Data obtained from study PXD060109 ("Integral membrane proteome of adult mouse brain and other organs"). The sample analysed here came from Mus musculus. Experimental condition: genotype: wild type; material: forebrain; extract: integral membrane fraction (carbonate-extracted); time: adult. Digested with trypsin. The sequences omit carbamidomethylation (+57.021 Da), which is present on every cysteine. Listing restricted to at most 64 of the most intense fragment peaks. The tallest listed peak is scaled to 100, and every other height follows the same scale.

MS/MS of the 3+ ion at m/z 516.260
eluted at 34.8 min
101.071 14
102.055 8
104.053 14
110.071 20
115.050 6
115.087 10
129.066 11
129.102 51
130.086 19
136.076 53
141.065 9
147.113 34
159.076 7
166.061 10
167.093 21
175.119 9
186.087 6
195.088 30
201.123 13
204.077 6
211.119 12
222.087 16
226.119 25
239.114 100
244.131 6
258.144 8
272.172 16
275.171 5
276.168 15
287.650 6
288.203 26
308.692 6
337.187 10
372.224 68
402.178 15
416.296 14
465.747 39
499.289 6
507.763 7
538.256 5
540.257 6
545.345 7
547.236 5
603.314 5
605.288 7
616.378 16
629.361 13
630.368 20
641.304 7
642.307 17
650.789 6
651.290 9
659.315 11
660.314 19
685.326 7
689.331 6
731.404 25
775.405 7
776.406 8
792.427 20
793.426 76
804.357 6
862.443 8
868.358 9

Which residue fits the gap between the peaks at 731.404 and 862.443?
Gap of 131.039 observed, consistent with residue mass 131.040 for methionine (M).

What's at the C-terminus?
Lysine, symbol K.

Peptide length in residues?
The peptide is 14 residues long.

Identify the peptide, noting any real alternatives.
#1 GGADKQQMDAELRK | 99%

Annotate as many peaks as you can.
- immonium Q, 101.071
- immonium E, 102.055
- immonium M, 104.053
- b2, 115.050
- y1-H2O, 129.102
- y1-NH3, 130.086
- y1, 147.113
- b3, 186.087
- y5++, 308.692
- y3, 416.296
- y4, 545.345
- y5, 616.378
- b7, 685.326
- y6, 731.404
- y7, 862.443

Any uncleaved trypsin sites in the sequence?
The number of missed sites is 2: after K5 and R13.